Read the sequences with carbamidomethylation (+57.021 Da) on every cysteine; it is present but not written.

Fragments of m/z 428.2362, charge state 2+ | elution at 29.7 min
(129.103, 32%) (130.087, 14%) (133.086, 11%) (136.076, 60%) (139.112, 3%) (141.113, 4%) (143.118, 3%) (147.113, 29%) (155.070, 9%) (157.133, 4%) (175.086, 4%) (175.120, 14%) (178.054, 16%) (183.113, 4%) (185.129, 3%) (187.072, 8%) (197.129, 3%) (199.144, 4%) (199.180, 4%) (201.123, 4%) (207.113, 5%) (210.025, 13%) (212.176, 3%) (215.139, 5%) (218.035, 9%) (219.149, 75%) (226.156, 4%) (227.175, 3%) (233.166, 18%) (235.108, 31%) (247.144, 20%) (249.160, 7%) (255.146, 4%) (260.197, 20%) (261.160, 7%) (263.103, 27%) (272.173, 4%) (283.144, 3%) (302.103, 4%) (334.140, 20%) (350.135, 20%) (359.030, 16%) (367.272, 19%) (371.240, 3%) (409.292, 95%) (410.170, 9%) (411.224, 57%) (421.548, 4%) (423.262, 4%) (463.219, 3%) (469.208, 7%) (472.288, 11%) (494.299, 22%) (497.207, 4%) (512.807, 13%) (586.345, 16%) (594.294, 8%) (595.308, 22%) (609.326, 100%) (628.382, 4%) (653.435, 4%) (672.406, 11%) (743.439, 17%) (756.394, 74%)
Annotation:
y1-H2O: 129.103
y1-NH3: 130.087
Y immonium: 136.076
y1: 147.113
a2: 219.149
b2: 247.144
y2: 260.197
FDA internal: 334.140
DAY internal: 350.135
y3: 423.262
DAYI internal: 463.219
y4: 494.299
FDAY internal: 497.207
y5: 609.326
y6: 756.394
Peptide matches: {"VFDAYIK": "99%"}
Theoretical neutral mass: 854.4538 Da; Share of listed intensity explained: 47%; Cleavages seen: 6 of 6; Organism: Dictyostelium discoideum; Precursor neutral mass: 854.458 Da

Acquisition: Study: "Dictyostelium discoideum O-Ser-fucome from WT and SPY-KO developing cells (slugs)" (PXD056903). The sample analysed here came from Dictyostelium discoideum. O-fucosylated proteins of Dictyostelium discoideum slugs were captured by immunoprecipitation with anti-O-Ser-fucose antibodies. Wild-type AX3 was compared with a spy knockout lacking the O-fucosyltransferase, using three biological replicates with three technical replicates each. Experimental condition: strain: AX3; genotype: wild type; treatment: immunoprecipitation with anti-O-Ser-fucose antibody; extract: anti-FOS immunoprecipitate. The peptides result from digestion with trypsin. Acquired on Q Exactive Plus with HCD.